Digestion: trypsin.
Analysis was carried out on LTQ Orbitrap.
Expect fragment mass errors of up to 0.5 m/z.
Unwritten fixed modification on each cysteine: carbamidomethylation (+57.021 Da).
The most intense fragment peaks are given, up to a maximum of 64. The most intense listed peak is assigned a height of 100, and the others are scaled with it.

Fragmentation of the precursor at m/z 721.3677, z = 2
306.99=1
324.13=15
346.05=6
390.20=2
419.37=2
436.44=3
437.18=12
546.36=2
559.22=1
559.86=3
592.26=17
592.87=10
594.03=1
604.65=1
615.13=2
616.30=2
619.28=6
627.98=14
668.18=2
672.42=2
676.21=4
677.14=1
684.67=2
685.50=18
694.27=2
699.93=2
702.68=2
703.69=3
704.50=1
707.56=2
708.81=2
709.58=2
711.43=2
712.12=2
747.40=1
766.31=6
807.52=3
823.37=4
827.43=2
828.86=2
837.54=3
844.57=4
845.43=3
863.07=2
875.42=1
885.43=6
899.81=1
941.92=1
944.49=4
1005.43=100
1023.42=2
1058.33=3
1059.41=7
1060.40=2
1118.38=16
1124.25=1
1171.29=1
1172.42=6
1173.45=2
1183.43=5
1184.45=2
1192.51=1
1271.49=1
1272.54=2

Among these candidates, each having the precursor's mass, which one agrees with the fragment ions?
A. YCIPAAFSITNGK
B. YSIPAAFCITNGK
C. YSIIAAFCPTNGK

Option: A; peptide: YCIPAAFSITNGK.

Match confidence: 99%
Fragment matches: 619.28 [y_6], 766.31 [y_7], 837.54 [y_8], 1005.43 [y_10], 1118.38 [y_11], 559.86 [y_11 2+], 324.13 [b_2], 437.18 [b_3], 676.21 [b_6], 823.37 [b_7], 1023.42 [b_9], 677.14 [b_6 M+1]